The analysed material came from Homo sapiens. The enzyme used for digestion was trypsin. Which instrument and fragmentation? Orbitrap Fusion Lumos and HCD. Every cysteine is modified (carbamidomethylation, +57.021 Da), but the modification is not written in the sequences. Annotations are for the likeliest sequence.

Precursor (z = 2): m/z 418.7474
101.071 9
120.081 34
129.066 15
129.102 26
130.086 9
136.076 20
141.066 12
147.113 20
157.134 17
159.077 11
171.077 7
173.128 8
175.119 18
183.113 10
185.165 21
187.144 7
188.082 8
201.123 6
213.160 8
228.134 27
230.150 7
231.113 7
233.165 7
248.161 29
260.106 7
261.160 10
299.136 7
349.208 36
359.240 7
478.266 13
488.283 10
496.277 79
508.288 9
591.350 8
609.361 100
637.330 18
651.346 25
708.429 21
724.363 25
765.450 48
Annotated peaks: 147.113: y1, 248.161: y2, 349.208: y3, 496.277: y4, 609.361: y5, 708.429: y6, 765.450: y7, 129.066: b2, 228.134: b3, 488.283: b5, 129.102: y1-H2O, 130.086: y1-NH3, 230.150: y2-H2O, 478.266: y4-H2O, 591.350: y5-H2O, 101.071: a2, 185.165: int. VI-CO, 213.160: int. VI, 233.165: int. IF-CO, 261.160: int. IF, 120.081: immonium F
Candidate peptides:
  AGVIFTTK (0.99)
Calculated mass: 835.4804 Da
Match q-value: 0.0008
Species: Homo sapiens
Precursor neutral mass: 835.480 Da